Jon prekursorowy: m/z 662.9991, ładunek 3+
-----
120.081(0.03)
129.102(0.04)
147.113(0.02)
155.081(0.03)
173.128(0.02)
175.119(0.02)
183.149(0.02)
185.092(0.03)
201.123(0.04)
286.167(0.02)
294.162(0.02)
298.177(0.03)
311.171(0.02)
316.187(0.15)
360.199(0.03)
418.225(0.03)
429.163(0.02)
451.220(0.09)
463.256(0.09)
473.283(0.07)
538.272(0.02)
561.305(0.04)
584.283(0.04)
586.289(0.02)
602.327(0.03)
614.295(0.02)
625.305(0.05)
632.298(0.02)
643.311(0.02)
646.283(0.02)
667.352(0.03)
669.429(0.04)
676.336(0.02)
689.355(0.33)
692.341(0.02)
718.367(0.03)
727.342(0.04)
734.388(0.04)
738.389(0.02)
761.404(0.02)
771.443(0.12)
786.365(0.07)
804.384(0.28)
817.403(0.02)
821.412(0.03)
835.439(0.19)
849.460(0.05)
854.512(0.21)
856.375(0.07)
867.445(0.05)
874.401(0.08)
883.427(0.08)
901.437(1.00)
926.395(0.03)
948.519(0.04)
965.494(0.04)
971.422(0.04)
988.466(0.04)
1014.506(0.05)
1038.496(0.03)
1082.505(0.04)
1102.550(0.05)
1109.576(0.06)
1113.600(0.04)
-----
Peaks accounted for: 175.119: y1; 360.199: y3; 473.283: y4; 602.327: y5; 689.355: y6; 804.384: y7; 901.437: y8; 451.220: y8^2; 1014.506: y9; 1113.600: y10; 646.283: b7; 874.401: b9; 786.365: y7-18; 883.427: y8-18; 727.342: b8-18; 856.375: b9-18; 173.128: int TV-28; 201.123: int TV; 429.163: int PDSE
Sequence: ADGLGMTVEVLPDSEIANR
Confidence in the match: confident, 99%
Mods: none
Calculated monoisotopic mass: 1985.9728 Da
Mass error: +1.3 ppm
Bond coverage: 10 of 18
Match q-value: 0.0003
Precursor neutral mass: 1985.975 Da
Order not fixed by the main ion series: A1-T7, V8-E9, A17-N18
Further peaks fit a co-eluting peptide: KVTVLGAAGGIGQPLSMLM(+15.99)K, 3+, precursor 663.04. Ions: 147.113: y1; 538.272: y4; 625.305: y5; 669.429: b7; 738.389: y6; 835.439: y7; 854.512: b10

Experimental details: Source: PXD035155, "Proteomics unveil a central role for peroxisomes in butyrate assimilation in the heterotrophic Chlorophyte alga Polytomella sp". Organism(s): Polytomella sp. SAG 198.80. Recorded for this sample: strain: SAG 198.80; material: cells; medium: HBP medium with butyrate (1 gC/L); time: exponential growth phase. Digestion protease: trypsin. The data come from Q Exactive HF.